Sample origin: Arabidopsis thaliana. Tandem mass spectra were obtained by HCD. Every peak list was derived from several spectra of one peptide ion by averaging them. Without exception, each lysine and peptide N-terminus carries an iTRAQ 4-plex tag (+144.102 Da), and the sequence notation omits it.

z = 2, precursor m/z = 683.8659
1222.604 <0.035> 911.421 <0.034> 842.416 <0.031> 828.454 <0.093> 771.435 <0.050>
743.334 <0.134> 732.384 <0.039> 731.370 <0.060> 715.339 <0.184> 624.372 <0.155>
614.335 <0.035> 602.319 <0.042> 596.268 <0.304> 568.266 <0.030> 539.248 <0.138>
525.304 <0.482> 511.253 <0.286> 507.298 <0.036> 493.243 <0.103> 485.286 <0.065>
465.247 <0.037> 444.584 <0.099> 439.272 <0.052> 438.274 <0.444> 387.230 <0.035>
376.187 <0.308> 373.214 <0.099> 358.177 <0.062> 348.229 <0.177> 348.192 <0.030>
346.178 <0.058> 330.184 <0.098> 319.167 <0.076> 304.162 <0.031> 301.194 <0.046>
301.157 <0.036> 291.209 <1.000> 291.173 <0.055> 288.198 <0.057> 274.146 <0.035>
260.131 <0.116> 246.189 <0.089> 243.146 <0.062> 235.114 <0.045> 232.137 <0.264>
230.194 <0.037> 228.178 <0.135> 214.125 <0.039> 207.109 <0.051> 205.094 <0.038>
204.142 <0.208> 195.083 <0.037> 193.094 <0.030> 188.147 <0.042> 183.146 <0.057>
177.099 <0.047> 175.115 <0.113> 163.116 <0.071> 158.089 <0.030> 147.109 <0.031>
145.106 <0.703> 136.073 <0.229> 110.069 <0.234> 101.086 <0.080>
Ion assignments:
291.209,y1+ +K
438.274,y2+ +F
525.304,y3+ +S
624.372,y4+ +V
771.435,y5+ +F
828.454,y6+ +G
232.137,b1+ +S
319.167,b2+ +S
376.187,b3+ +G
539.248,b4+ +Y
596.268,b5+ +G
743.334,b6+ +F
507.298,y3-H2O+
301.157,b2-H2O+
358.177,b3-H2O+
911.421,b8-H2O+
204.142,a1+
291.173,a2+
348.192,a3+
511.253,a4+
568.266,a5+
715.339,a6+
177.099,int(GF-CO)
205.094,int(GF)
304.162,int(GFV)
136.073,imm(Y)
145.106,intact tag
439.272,y2+ isotope
Sequences that fit:
1. SSGYGFVSFK (confident, 99%)
Molecular formula: C59[13C]6H95N13[15N]2O17; Monoisotopic mass: 1365.7172 Da